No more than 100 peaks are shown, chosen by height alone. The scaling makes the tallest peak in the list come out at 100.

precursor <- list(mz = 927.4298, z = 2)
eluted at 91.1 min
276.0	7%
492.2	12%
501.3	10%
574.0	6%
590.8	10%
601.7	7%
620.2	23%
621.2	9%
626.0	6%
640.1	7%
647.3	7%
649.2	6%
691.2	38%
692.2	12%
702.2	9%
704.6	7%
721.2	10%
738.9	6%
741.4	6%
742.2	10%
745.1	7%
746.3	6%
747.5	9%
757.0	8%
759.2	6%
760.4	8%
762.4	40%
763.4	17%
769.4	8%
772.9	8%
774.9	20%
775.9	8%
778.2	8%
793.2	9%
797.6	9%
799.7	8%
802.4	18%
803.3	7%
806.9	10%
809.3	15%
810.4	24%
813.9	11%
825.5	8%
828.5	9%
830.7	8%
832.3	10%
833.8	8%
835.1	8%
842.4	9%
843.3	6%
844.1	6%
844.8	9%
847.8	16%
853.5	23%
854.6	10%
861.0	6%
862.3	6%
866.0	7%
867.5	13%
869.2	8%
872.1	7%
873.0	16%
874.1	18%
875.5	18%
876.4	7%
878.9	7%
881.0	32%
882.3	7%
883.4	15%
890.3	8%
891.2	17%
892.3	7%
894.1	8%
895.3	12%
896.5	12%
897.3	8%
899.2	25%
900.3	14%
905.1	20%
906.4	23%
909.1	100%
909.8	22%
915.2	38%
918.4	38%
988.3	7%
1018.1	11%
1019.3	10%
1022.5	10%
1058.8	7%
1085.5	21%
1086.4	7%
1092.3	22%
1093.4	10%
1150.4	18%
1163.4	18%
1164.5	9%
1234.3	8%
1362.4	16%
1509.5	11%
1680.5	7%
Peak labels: y4 = 492.2, y5 = 620.2, y6 = 691.2, y7 = 762.4, y8 = 875.5, y9 = 1022.5, y10 = 1150.4, b7 = 832.3, b9 = 1092.3, b10 = 1163.4, b11 = 1234.3, b12 = 1362.4, b13 = 1509.5, parent-18(2+) = 918.4, y5 13C = 621.2, y6 13C = 692.2, y7 13C = 763.4, y8 13C = 876.4, b9 13C = 1093.4, b10 13C = 1164.5
Proposed sequence: LDC(+57.02)DAEQM(+15.99)IAAQFGLR
P(correct): 99%
Modifications: carbamidomethylation on C3 and oxidation on M8
Molecular formula: C77H124N22O27S2
Mass error: +0.1 ppm
Backbone bonds with an ion: 8 of 15
Protein match: Chaperedoxin (cnoX, P77395)
Species: Escherichia coli

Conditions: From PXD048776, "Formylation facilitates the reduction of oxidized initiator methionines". organism=Escherichia coli. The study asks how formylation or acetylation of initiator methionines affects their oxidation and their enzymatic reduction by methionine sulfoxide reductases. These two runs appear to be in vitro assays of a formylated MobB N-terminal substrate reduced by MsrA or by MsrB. Conditions of this sample: method: C18 nanoLC, Orbitrap Fusion Lumos, positive mode, DDA CID. Enzymatic digestion was performed using trypsin. Fragment ions were generated by CID. The fragment scans are low resolution (about ±0.5 m/z).